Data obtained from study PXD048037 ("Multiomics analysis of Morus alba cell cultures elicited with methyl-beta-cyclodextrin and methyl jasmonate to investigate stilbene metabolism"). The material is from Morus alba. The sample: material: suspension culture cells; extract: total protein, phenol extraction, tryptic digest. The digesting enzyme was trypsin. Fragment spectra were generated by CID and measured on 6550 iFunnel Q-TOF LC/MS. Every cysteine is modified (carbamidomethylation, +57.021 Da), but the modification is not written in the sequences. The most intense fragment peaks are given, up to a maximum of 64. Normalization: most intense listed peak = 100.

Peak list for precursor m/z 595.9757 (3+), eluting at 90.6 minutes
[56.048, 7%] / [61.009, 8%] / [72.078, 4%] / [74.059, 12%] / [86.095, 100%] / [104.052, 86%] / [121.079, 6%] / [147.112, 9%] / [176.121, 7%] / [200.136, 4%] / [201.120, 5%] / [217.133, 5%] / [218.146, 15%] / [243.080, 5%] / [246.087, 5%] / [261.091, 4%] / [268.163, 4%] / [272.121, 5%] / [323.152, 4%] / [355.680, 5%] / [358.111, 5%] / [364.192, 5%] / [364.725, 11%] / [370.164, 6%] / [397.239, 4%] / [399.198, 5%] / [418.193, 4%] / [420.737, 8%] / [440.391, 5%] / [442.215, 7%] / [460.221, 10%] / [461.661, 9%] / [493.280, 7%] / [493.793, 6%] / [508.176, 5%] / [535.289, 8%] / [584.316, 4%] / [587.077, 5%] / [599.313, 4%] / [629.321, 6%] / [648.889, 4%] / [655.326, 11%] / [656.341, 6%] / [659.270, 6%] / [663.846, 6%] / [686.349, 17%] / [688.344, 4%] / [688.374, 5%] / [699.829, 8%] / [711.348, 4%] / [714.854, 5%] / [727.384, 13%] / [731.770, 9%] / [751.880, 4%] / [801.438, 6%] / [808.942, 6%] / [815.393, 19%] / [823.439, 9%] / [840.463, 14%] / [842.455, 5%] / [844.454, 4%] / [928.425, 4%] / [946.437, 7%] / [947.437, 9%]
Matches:
1. MNLTPVALMEGTYFAK, probability 90%
Modifications: none
Chemical formula: C81H128N18O23S2
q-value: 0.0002
From protein: Glutathione reductase (GR, A0A6G8IU05)
Location: 340-355
Measured neutral mass: 1784.905 Da
Order taken from the database: M1-N2, L3-T4, P5-V6, T12-F14
Peak annotations:
147.112: y1
74.059: y1++
218.146: y2
629.321: y5
686.349: y6
815.393: y7
946.437: y8
663.846: y12++
246.087: b2
460.221: b4
656.341: b6
727.384: b7
840.463: b8
201.120: y2-NH3
399.198: y7-H2O++
928.425: y8-H2O
655.326: y12-NH3++
442.215: b4-H2O
823.439: b8-NH3
243.080: int(ME-H2O)
261.091: int(ME)
268.163: int(PVA)
72.078: imm. V
86.095: imm. L/I
104.052: imm. M